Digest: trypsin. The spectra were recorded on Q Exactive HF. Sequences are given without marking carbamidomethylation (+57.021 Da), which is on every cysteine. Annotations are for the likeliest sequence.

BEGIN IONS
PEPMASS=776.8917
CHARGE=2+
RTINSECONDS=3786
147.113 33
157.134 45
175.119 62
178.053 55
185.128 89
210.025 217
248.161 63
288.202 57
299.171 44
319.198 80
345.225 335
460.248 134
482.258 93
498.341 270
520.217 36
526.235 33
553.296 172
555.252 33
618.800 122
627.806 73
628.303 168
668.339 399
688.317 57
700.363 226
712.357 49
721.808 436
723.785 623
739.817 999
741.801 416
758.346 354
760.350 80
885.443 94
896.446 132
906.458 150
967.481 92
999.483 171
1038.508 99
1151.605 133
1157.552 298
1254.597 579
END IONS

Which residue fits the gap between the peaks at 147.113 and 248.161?
Gap of 101.048 observed, consistent with residue mass 101.048 for threonine (T).

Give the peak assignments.
147.113,y1
157.134,a2
185.128,b2
248.161,y2
299.171,b3
319.198,y3
482.258,y4
553.296,y5
555.252,internal PGTNNA
618.800,y12-H2O++
627.806,y12++
668.339,b7
700.363,y6
885.443,y8
999.483,y9
1157.552,y11
1254.597,y12

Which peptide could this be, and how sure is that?
LANPGTNNAFAYATK, 0.99

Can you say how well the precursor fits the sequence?
Calculated m/z: 776.8914; error: +0.4 ppm.

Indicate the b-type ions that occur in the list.
b2, b3 and b7.